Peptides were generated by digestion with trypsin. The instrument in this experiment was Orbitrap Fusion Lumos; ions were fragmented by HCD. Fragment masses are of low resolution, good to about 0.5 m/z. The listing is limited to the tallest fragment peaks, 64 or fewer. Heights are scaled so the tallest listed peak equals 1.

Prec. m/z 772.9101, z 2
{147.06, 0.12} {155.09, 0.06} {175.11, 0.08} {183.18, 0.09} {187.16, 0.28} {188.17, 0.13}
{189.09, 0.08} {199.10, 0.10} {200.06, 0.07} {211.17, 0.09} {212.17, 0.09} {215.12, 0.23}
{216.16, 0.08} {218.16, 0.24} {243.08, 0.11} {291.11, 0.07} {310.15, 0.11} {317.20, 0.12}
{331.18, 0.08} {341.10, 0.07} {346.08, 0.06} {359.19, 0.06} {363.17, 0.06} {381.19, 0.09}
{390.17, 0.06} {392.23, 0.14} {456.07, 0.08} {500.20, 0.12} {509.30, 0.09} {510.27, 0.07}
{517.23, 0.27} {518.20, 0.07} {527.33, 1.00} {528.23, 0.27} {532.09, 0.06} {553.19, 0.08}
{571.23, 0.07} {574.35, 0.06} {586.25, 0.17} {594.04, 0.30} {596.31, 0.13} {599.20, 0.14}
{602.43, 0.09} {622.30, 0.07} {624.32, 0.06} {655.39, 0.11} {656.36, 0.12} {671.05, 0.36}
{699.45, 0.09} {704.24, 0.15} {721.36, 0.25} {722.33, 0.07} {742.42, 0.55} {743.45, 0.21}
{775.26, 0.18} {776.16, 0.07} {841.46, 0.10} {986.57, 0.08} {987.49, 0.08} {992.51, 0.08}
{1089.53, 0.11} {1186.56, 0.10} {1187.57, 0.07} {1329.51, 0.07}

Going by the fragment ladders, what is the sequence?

With a charge of 2+, the precursor at m/z 772.9101 amounts to 1543.806 Da as a neutral molecule.

The y ladder begins at 19.018 (water plus a proton) and is read from the C-terminus:
y1 147.06: +128.04 = K/Q
y2 218.16: +71.10 = A
y3 317.20: +99.04 = V
y5 527.33: +210.13 = a gap that may be L/I + P (this step gives no order)
y6 655.39: +128.06 = K/Q
y7 742.42: +87.03 = S
y8 841.46: +99.04 = V
y 992.51: +151.05 = unidentified residues
y 1089.53: +97.02 = P
y 1186.56: +97.03 = P
Remainder from the last y ion to MH+: 358.25 = unidentified residues

The b ions, taken from the N-terminus, build up from a proton (1.007):
b 359.19: +358.18 = unidentified residues
b 456.07: +96.88 = P
b 553.19: +97.12 = P
b 704.24: +151.05 = unidentified residues

Together the steps give <358.18>PP<151.05>VS(K/Q)<210.13>VA(K/Q), with each open stretch written as its mass.

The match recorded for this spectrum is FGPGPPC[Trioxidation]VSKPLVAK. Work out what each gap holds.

358.18 = FGPG (calculated 358.164)
151.05 = C[Trioxidation] (calculated 150.994)
210.13 = PL (calculated 210.137)
Peptide mass: 1543.807 Da (calculated).

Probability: 0.90
Peak assignments: 527.33 -> y5; 742.42 -> y7; 671.05 -> y13^2+; 594.04 -> y11^2+; 187.16 -> b2-H2O; 528.23 -> y5 13C; 218.16 -> y2; 743.45 -> y7 13C; 775.26 -> a8; 704.24 -> b7; 317.20 -> y3; 147.06 -> y1; 655.39 -> y6; 1089.53 -> y10; 841.46 -> y8; 1186.56 -> y11; 699.45 -> y14^2+; 509.30 -> y5-H2O; 331.18 -> a4; 456.07 -> b5; 553.19 -> b6; 992.51 -> y9; 1187.57 -> y11 13C; 341.10 -> b4-H2O; 622.30 -> y12^2+; 359.19 -> b4